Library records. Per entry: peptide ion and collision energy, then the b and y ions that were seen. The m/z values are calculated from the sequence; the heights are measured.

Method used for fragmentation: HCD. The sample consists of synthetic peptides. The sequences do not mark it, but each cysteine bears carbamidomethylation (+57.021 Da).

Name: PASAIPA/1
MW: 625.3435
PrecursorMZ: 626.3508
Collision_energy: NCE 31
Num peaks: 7
169.097 7 b2
187.108 10 y2
256.129 15 b3
300.192 2 y3
327.166 100 b4
440.250 32 b5
537.303 1 b6

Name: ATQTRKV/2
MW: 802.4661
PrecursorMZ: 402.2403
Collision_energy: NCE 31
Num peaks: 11
118.086 4 y1
173.092 18 b2
246.181 6 y2
316.198 11 y5^2
343.701 3 b6^2
366.722 35 y6^2
402.282 36 y3
503.330 66 y4
631.389 100 y5
686.394 4 b6
732.436 18 y6

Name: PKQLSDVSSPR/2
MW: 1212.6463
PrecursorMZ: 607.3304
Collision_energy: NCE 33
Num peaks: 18
175.119 3 y1
226.155 53 b2
272.172 7 y2
354.214 35 b3
359.204 5 y3
446.236 13 y4
467.298 9 b4
545.304 32 y5
554.330 3 b5
558.804 34 y10^2
660.331 16 y6
669.357 5 b6
747.363 56 y7
768.425 3 b7
860.447 66 y8
942.489 2 b9
988.506 100 y9
1116.601 7 y10

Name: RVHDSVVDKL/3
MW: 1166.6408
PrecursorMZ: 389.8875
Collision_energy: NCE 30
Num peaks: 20
132.102 35 y1
188.116 4 y3^2
197.121 50 b3^2
254.635 78 b4^2
256.177 20 b2
260.197 35 y2
298.151 100 b5^2
347.685 20 b6^2
375.224 21 y3
393.236 31 b3
454.733 17 b8^2
474.292 25 y4
508.263 23 b4
573.361 5 y5
595.295 33 b5
660.393 5 y6
694.363 35 b6
775.420 5 y7
793.432 10 b7
908.458 11 b8

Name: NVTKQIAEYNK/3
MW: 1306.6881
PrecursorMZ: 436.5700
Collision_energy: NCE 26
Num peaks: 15
147.113 7 y1
214.119 19 b2
261.156 10 y2
312.653 4 y5^2
315.166 1 b3
424.219 29 y3
497.272 14 y8^2
547.796 100 y9^2
553.262 53 y4
571.320 15 b5
597.330 14 y10^2
624.299 54 y5
684.404 7 b6
737.383 17 y6
865.441 28 y7

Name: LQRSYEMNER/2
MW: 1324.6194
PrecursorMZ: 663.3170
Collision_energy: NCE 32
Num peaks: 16
175.119 100 y1
242.150 26 b2
304.162 10 y2
398.251 22 b3
418.204 10 y3
485.283 10 b4
542.746 16 y8^2
549.245 52 y4
606.775 8 y9^2
678.288 16 y5
777.389 64 b6
841.351 26 y6
908.429 26 b7
928.383 88 y7
1022.472 31 b8
1151.515 52 b9

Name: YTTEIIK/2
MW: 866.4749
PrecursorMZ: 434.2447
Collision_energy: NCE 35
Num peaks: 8
147.113 72 y1
260.197 100 y2
265.118 22 b2
373.281 38 y3
495.209 3 b4
502.324 29 y4
603.371 99 y5
704.419 97 y6

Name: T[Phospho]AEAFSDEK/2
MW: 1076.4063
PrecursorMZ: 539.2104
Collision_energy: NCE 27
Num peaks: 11
147.113 12 y1
253.058 5 b2
276.155 41 y2
382.101 8 b3
391.182 7 y3
448.703 10 y8^2
478.214 22 y4
625.283 45 y5
696.320 100 y6
825.362 52 y7
896.400 42 y8

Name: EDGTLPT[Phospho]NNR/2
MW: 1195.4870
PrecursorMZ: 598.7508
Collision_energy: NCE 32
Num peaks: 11
175.119 20 y1
245.077 9 b2
289.162 8 y2
302.098 15 b3
341.139 37 y5^2
397.681 11 y6^2
403.146 23 b4
403.205 30 y3
681.272 100 y5
794.356 18 y6
952.425 10 y8

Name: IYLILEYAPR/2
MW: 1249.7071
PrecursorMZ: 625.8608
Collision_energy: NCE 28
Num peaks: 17
175.119 1 y1
272.172 15 y2
277.155 86 b2
343.209 11 y3
374.703 2 y6^2
390.239 63 b3
487.787 3 y8^2
503.323 17 b4
506.272 27 y4
569.319 2 y9^2
616.407 3 b5
635.315 47 y5
745.449 2 b6
748.399 100 y6
861.483 64 y7
974.567 76 y8
1137.630 11 y9

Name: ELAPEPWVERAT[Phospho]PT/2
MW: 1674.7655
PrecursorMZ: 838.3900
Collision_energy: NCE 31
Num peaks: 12
217.118 53 y2
243.134 58 b2
314.171 17 b3
540.266 5 b5
568.760 100 y9^2
625.271 8 y5
681.808 31 y11^2
754.313 14 y6
853.382 24 y7
1136.514 84 y9
1278.648 5 b11
1362.609 29 y11

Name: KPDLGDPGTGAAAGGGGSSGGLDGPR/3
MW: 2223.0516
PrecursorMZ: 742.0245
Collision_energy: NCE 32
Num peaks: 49
175.119 5 y1
226.155 5 b2
272.172 6 y2
329.193 100 y3
341.182 2 b3
379.693 1 y8^2
390.698 2 b8^2
423.209 4 y9^2
441.222 5 b9^2
444.220 13 y4
451.720 6 y10^2
469.733 20 b10^2
480.231 4 y11^2
505.251 47 b11^2
508.741 4 y12^2
511.287 2 b5
537.252 6 y13^2
540.770 31 b12^2
557.304 5 y5
572.771 6 y14^2
576.288 12 b13^2
604.799 9 b14^2
608.289 8 y15^2
614.326 17 y6
626.314 46 b6
633.310 5 b15^2
661.820 4 b16^2
671.347 48 y7
690.331 2 b17^2
723.367 1 b7
758.379 45 y8
780.389 7 b8
799.880 4 y20^2
845.411 25 y9
881.436 11 b9
902.433 32 y10
938.458 23 b10
942.446 1 y23^2
959.454 34 y11
1009.495 26 b11
1016.476 41 y12
1073.497 95 y13
1080.532 23 b12
1144.534 31 y14
1151.569 13 b13
1208.591 5 b14
1215.571 8 y15
1265.612 3 b15
1343.630 1 y17

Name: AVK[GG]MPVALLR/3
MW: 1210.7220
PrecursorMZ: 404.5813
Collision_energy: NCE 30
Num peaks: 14
171.113 7 b2
175.119 20 y1
207.129 2 b3^2
288.203 17 y2
321.176 2 b5^2
334.726 6 y6^2
401.287 23 y3
413.251 14 b3
472.324 100 y4
544.291 20 b4
571.393 16 y5
641.344 3 b5
668.445 34 y6
799.486 3 y7

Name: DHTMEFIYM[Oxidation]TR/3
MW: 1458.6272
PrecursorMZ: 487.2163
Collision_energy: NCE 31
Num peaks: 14
175.119 7 y1
253.093 24 b2
276.167 12 y2
293.636 10 y4^2
350.178 2 y5^2
354.141 20 b3
423.202 26 y3
485.181 13 b4
586.265 100 y4
614.224 57 b5
699.349 15 y5
761.292 43 b6
846.418 3 y6
874.376 4 b7